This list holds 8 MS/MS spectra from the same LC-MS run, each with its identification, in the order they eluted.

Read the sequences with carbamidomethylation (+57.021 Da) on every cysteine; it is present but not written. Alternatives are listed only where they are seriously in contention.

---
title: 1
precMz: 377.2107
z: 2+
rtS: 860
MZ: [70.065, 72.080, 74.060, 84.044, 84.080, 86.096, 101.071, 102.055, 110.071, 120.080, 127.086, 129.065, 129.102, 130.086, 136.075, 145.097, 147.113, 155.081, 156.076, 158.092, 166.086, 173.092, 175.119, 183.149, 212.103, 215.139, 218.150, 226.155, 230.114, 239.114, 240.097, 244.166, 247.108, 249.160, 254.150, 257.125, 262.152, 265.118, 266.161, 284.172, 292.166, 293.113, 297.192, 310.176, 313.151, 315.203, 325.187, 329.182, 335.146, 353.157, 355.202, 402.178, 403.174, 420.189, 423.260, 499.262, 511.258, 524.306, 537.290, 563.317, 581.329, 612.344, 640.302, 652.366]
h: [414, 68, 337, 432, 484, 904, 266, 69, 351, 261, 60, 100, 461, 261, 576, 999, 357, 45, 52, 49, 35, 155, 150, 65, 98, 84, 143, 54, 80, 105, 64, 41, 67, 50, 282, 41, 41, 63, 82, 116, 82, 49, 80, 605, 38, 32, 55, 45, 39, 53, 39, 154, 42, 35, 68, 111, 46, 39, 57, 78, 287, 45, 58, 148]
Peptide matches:
#1 TAGTIYK (confident)
Labelled peaks: 147.113 y1; 310.176 y2; 423.260 y3; 524.306 y4; 581.329 y5; 652.366 y6; 173.092 b2; 230.114 b3; 129.102 y1-H2O; 130.086 y1-NH3; 292.166 y2-H2O; 563.317 y5-H2O; 155.081 b2-H2O; 212.103 b3-H2O; 313.151 b4-H2O; 74.060 a1; 145.097 a2; 101.071 int. AG-CO; 129.065 int. AG; 215.139 int. TI; 84.080 immonium K-NH3; 86.096 immonium L/I; 136.075 immonium Y

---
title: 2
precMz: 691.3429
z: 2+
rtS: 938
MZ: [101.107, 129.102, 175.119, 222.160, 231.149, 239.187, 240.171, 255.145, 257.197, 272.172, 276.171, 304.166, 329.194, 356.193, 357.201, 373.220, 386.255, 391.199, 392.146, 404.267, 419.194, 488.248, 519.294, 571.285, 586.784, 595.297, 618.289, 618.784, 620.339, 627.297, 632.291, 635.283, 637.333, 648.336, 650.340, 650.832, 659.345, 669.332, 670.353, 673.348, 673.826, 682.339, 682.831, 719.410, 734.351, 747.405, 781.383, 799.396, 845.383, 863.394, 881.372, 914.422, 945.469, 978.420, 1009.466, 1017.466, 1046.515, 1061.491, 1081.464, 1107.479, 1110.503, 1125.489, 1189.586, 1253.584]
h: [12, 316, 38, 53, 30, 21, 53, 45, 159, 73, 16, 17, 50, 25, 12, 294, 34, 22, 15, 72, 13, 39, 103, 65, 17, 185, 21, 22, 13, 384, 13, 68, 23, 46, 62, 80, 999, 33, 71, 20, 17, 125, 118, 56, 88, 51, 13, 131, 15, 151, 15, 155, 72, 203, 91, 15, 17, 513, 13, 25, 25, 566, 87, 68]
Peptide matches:
#1 KKFDEVM[+15.9949]DTPR (confident)
Labelled peaks: 175.119 y1; 272.172 y2; 373.220 y3; 488.248 y4; 635.283 y5; 734.351 y6; 863.394 y7; 978.420 y8; 1125.489 y9; 1253.584 y10; 627.297 y10^2+; 257.197 b2; 404.267 b3; 519.294 b4; 648.336 b5; 747.405 b6; 1009.466 b8; 255.145 y2-NH3; 356.193 y3-NH3; 571.285 y5-CH4SO; 670.353 y6-CH4SO; 799.396 y7-CH4SO; 845.383 y7-H2O; 914.422 y8-CH4SO; 1061.491 y9-CH4SO; 1107.479 y9-H2O; 1189.586 y10-CH4SO; 595.297 y10-CH4SO^2+; 618.289 y10-H2O^2+; 618.784 y10-NH3^2+; 239.187 b2-H2O; 240.171 b2-NH3; 386.255 b3-H2O; 945.469 b8-CH4SO; 1046.515 b9-CH4SO; 101.107 a1; 620.339 a5; 719.410 a6; 659.345 precursor-CH4SO^2+; 682.339 precursor-H2O^2+; 682.831 precursor-NH3^2+; 276.171 int. KF; 391.199 int. KFD; 392.146 int. FDE

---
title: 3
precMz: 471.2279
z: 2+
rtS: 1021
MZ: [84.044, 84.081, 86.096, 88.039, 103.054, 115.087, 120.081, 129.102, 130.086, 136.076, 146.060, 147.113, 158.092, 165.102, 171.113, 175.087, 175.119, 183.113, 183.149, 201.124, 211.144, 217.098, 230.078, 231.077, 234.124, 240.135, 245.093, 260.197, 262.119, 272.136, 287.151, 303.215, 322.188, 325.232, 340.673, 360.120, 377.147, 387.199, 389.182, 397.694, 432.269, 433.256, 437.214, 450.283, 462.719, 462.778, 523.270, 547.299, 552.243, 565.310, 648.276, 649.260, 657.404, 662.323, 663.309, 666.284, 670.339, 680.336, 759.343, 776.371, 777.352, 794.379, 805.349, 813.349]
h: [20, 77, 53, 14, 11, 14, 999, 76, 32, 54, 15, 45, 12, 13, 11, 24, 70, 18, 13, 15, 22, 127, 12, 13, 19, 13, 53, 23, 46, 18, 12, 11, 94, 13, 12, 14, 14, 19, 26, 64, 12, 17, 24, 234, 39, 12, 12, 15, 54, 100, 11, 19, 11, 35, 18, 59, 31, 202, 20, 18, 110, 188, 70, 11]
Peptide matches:
#1 FNDDFRK (confident)
Labelled peaks: 147.113 y1; 303.215 y2; 450.283 y3; 565.310 y4; 680.336 y5; 340.673 y5^2+; 794.379 y6; 397.694 y6^2+; 262.119 b2; 377.147 b3; 129.102 y1-H2O; 130.086 y1-NH3; 433.256 y3-NH3; 547.299 y4-H2O; 662.323 y5-H2O; 663.309 y5-NH3; 776.371 y6-H2O; 777.352 y6-NH3; 389.182 y6-NH3^2+; 245.093 b2-NH3; 360.120 b3-NH3; 234.124 a2; 462.719 precursor-NH3^2+; 230.078 int. ND; 84.081 immonium K-NH3; 88.039 immonium D; 120.081 immonium F

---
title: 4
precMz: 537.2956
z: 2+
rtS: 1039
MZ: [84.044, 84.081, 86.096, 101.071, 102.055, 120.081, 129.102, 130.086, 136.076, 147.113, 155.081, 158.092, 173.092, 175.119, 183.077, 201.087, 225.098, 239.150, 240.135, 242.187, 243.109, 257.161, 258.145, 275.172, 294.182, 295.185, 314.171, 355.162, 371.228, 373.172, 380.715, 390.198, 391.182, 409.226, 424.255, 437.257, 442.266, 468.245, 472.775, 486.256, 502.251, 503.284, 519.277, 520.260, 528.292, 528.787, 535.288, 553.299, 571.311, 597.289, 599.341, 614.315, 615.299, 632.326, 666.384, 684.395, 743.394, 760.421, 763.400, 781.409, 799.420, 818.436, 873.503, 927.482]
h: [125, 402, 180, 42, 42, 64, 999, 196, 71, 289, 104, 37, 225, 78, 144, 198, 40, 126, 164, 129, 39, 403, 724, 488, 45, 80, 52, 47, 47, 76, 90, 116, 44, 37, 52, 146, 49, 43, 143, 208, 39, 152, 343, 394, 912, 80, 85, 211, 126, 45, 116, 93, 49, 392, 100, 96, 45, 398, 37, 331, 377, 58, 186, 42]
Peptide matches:
#1 EALKELDQK (confident)
Labelled peaks: 147.113 y1; 275.172 y2; 390.198 y3; 503.284 y4; 632.326 y5; 760.421 y6; 380.715 y6^2+; 873.503 y7; 437.257 y7^2+; 472.775 y8^2+; 201.087 b2; 314.171 b3; 442.266 b4; 571.311 b5; 684.395 b6; 799.420 b7; 927.482 b8; 129.102 y1-H2O; 130.086 y1-NH3; 257.161 y2-H2O; 258.145 y2-NH3; 373.172 y3-NH3; 486.256 y4-NH3; 614.315 y5-H2O; 615.299 y5-NH3; 743.394 y6-NH3; 183.077 b2-H2O; 424.255 b4-H2O; 553.299 b5-H2O; 666.384 b6-H2O; 781.409 b7-H2O; 102.055 a1; 173.092 a2; 528.292 precursor-H2O^2+; 528.787 precursor-NH3^2+; 242.187 int. LK; 371.228 int. LKE; 84.044 immonium E-H2O; 84.081 immonium K-NH3; 86.096 immonium L/I; 101.071 immonium Q

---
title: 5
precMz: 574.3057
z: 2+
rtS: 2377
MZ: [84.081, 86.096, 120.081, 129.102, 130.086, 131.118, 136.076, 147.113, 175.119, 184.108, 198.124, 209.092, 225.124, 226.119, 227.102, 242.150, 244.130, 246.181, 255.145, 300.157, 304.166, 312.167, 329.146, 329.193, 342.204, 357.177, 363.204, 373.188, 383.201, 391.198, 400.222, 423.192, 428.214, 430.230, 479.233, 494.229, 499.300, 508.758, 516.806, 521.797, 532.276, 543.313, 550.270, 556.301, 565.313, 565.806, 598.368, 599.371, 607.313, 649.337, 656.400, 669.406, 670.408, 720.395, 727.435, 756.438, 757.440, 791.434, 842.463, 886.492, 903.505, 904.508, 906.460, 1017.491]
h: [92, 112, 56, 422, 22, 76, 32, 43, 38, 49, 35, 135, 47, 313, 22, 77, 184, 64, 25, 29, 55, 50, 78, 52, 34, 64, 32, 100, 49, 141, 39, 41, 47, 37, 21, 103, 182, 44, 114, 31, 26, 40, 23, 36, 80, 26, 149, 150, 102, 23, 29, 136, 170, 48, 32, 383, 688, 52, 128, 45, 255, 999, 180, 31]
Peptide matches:
#1 LQDALIAM[+15.9949]EK (probable)
Labelled peaks: 147.113 y1; 423.192 y3; 494.229 y4; 607.313 y5; 720.395 y6; 791.434 y7; 906.460 y8; 242.150 b2; 357.177 b3; 428.214 b4; 129.102 y1-H2O; 130.086 y1-NH3; 430.230 y4-CH4SO; 543.313 y5-CH4SO; 656.400 y6-CH4SO; 727.435 y7-CH4SO; 842.463 y8-CH4SO; 1017.491 y9-NH3; 508.758 y9-H2O^2+; 225.124 b2-NH3; 400.222 a4; 84.081 immonium K-NH3; 86.096 immonium L/I
Probably co-isolated: DKFSAVGLGPR (2+), giving 175.119 y1; 244.130 b2; 329.193 y3; 391.198 b3; 499.300 y5; 598.368 y6; 669.406 y7; 756.438 y8; 903.505 y9

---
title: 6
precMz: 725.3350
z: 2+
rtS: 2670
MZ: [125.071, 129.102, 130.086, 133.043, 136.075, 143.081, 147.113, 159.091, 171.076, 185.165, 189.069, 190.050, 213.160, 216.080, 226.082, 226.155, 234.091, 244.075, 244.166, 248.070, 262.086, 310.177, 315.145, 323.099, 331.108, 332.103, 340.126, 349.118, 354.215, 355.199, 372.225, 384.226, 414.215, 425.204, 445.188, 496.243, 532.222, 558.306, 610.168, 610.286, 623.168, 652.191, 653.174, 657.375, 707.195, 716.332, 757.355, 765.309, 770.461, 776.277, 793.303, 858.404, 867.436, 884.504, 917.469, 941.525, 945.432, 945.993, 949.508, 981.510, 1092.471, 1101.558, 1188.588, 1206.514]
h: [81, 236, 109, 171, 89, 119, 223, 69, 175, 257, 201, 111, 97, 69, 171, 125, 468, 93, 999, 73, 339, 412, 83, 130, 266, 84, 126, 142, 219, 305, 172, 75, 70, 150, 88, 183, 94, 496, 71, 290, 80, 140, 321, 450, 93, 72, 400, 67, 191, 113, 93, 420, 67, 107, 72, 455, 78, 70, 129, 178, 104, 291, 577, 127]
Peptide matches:
#1 CTSCGNIVWQPK (confident)
Labelled peaks: 147.113 y1; 244.166 y2; 372.225 y3; 558.306 y4; 657.375 y5; 770.461 y6; 884.504 y7; 941.525 y8; 1101.558 y9; 1188.588 y10; 262.086 b2; 349.118 b3; 793.303 b7; 1206.514 b10; 129.102 y1-H2O; 130.086 y1-NH3; 226.155 y2-H2O; 354.215 y3-H2O; 355.199 y3-NH3; 244.075 b2-H2O; 331.108 b3-H2O; 776.277 b7-NH3; 133.043 a1; 234.091 a2; 765.309 a7; 716.332 precursor-H2O^2+; 185.165 int. IV-CO; 213.160 int. IV; 248.070 int. SC; 315.145 int. WQ; 332.103 int. CGN; 384.226 int. GNIV; 414.215 int. VWQ; 445.188 int. CGNI; 159.091 immonium W

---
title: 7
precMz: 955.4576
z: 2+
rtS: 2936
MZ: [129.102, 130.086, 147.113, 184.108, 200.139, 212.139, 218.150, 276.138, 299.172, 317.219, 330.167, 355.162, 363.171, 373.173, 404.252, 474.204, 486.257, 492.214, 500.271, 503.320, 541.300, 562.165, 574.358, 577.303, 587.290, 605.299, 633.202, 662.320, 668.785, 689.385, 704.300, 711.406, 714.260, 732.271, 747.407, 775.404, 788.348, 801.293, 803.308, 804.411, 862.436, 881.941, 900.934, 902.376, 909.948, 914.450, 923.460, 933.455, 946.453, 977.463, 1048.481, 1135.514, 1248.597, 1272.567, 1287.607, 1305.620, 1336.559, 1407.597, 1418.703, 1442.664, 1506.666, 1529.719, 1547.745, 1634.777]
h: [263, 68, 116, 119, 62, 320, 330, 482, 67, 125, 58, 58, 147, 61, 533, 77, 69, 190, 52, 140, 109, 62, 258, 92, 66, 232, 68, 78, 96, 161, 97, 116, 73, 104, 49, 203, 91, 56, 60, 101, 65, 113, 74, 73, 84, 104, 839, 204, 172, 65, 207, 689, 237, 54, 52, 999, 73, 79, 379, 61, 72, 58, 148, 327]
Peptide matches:
#1 M[+15.9949]KSELGLSDEDDAVSVAK (confident)
Labelled peaks: 147.113 y1; 218.150 y2; 317.219 y3; 404.252 y4; 503.320 y5; 574.358 y6; 689.385 y7; 804.411 y8; 933.455 y9; 1048.481 y10; 1135.514 y11; 1248.597 y12; 1305.620 y13; 1418.703 y14; 1547.745 y15; 1634.777 y16; 881.941 y17^2+; 276.138 b2; 363.171 b3; 492.214 b4; 605.299 b5; 662.320 b6; 775.404 b7; 862.436 b8; 977.463 b9; 1336.559 b12; 668.785 b12^2+; 1407.597 b13; 704.300 b13^2+; 1506.666 b14; 129.102 y1-H2O; 130.086 y1-NH3; 200.139 y2-H2O; 1287.607 y13-H2O; 212.139 b2-CH4SO; 299.172 b3-CH4SO; 474.204 b4-H2O; 541.300 b5-CH4SO; 587.290 b5-H2O; 711.406 b7-CH4SO; 1272.567 b12-CH4SO; 1442.664 b14-CH4SO; 788.348 b15-H2O^2+; 577.303 a5; 747.407 a7; 923.460 precursor-CH4SO^2+; 946.453 precursor-H2O^2+; 330.167 int. SEL; 373.173 int. GLSD

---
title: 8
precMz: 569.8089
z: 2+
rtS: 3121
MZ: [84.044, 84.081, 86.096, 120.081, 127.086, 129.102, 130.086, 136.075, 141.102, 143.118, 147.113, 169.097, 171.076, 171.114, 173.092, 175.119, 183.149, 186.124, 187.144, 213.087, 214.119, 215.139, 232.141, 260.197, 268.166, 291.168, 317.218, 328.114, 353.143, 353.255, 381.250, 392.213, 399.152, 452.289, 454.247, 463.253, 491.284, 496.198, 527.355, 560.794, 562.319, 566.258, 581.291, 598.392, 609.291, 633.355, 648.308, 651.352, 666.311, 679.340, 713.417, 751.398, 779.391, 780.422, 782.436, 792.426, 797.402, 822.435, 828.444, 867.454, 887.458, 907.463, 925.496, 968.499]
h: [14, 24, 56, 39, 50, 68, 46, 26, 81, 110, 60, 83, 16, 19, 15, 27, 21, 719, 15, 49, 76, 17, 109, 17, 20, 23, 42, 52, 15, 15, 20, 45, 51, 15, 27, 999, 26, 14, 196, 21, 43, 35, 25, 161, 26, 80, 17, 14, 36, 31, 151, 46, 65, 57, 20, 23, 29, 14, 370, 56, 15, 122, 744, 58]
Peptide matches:
#1 GITSFAAVTSGK (probable)
Labelled peaks: 147.113 y1; 291.168 y3; 392.213 y4; 491.284 y5; 562.319 y6; 633.355 y7; 780.422 y8; 867.454 y9; 968.499 y10; 171.114 b2; 129.102 y1-H2O; 130.086 y1-NH3; 186.124 y2-H2O; 143.118 a2; 84.081 immonium K-NH3; 86.096 immonium L/I; 120.081 immonium F

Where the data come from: In terms of species, the sample is from Lathyrus oleraceus. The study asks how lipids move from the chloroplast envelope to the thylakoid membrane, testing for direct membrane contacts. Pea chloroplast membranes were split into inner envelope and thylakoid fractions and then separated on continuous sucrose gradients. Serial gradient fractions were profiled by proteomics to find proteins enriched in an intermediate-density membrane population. Experimental condition: material: chloroplast membrane fraction; extract: sucrose gradient membrane fraction, in-gel tryptic digest. The sample was digested using trypsin. The instrument in this experiment was Orbitrap Eclipse.